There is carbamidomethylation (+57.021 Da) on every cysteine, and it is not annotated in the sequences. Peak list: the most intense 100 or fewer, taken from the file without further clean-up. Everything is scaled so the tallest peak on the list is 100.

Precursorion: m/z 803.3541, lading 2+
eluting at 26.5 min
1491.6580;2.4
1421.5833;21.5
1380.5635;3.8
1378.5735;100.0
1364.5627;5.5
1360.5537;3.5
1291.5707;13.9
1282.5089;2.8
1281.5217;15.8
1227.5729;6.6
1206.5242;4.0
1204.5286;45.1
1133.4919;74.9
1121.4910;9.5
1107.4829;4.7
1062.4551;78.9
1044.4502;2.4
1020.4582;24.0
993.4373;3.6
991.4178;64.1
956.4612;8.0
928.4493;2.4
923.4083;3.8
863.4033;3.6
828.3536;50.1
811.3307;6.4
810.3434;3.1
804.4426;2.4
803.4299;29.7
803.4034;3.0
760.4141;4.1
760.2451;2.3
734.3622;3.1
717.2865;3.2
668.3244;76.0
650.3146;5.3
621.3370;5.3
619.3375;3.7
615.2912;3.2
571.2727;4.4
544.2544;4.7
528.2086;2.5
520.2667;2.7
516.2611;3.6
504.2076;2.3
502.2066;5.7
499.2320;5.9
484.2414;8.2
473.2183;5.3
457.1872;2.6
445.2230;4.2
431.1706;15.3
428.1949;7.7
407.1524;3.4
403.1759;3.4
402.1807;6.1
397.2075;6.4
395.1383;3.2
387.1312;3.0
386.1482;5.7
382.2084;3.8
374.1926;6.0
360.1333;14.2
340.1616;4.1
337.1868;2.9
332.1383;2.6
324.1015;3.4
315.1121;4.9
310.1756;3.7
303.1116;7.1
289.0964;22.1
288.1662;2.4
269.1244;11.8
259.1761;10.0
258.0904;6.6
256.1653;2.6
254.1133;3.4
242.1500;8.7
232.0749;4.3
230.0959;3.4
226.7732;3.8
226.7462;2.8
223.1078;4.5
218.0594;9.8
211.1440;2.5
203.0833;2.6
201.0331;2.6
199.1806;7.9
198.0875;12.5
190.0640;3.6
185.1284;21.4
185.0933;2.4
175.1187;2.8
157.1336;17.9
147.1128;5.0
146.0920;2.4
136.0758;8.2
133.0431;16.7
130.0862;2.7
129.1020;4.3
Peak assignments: y1 at 147.1128; y2 at 310.1756; y3 at 397.2075; y4 at 484.2414; y5 at 571.2727; y6 at 668.3244; y7 at 828.3536; y8 at 991.4178; y9 at 1062.4551; y10 at 1133.4919; y11 at 1204.5286; y12 at 1364.5627; y13 at 1421.5833; b2 at 185.1284; b3 at 242.1500; b4 at 402.1807; b5 at 473.2183; b6 at 544.2544; b7 at 615.2912; y1-H2O at 129.1020; y1-NH3 at 130.0862; y6-H2O at 650.3146; y7-H2O at 810.3434; y7-NH3 at 811.3307; y9-H2O at 1044.4502; a2 at 157.1336; a5 at 445.2230; a6 at 516.2611; internal-PS at 185.0933; internal-GC-CO at 190.0640; internal-GC at 218.0594; internal-CP-CO at 230.0959; internal-CA at 232.0749; internal-CP at 258.0904; internal-AGC at 289.0964; internal-CAA at 303.1116; internal-YC at 324.1015; internal-AGCA at 360.1333; internal-AYC at 395.1383; imm. C(cam) at 133.0431; imm. Y at 136.0758
Match: LAGCAAAYCPSSSYK [99%]
Elemental formula: C68H104N18O23S2 | Calculated monoisotopic mass: 1604.6963 Da | Share of listed intensity explained: 60% | From protein: BATXCRISP1 (A0A1L8D673) | Position in protein: 145-159 | Observed mass: 1604.694 Da

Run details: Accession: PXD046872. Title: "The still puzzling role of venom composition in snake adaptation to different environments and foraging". Venoms from five sympatric pit viper species (Bothrocophias hyoprora, Bothrops taeniatus, Bothrops bilineatus smaragdinus, Bothrops brazili, Bothrops atrox) collected in the wild in the Amazon rainforest were compared. The aim was to see whether venom composition relates to arboreal versus terrestrial habitat or to species dispersal. Venom gland transcriptomes served as the database for shotgun proteomics of venoms pooled per species, each injected three times. Recorded for this sample: material: venom (pooled per species); extract: in-solution tryptic digest (FASP); setting: wild-caught, Amazon rainforest. The protease here was trypsin. Spectra from Orbitrap Exploris 480.